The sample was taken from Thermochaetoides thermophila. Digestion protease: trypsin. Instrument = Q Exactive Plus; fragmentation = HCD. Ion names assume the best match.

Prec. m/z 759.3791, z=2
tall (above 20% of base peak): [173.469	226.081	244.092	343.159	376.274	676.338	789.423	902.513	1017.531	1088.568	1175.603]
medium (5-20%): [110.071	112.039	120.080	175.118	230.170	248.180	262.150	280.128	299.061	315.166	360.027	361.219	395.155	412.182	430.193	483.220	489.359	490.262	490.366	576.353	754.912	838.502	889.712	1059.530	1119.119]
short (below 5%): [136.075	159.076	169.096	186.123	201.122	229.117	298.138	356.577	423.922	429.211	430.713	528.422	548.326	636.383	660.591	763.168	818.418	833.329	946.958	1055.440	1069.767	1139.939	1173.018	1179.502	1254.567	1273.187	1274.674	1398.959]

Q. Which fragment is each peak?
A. {"y10": 1175.603, "b2-H2O": 226.081, "y9": 1088.568, "y5": 676.338, "y8": 1017.531, "b3": 343.159, "y7": 902.513, "b2": 244.092, "y6": 789.423, "a3": 315.166, "y4": 490.262, "b4": 430.193, "y2": 262.150, "b5-H2O": 483.220, "y1": 175.118, "y3": 361.219, "b4-H2O": 412.182, "y11": 1274.674, "internal-DL": 229.117, "internal-IWE": 429.211, "internal-SA": 159.076, "internal-DL-CO": 201.122}

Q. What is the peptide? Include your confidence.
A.
- [Acetyl]-SNVSADLIWEVSR, almost certain

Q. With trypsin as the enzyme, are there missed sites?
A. The peptide contains none.

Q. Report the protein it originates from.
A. Putative 60S ribosomal protein (CTHT_0070250, G0SHJ6, Chaetomium thermophilum), residues 2 to 14.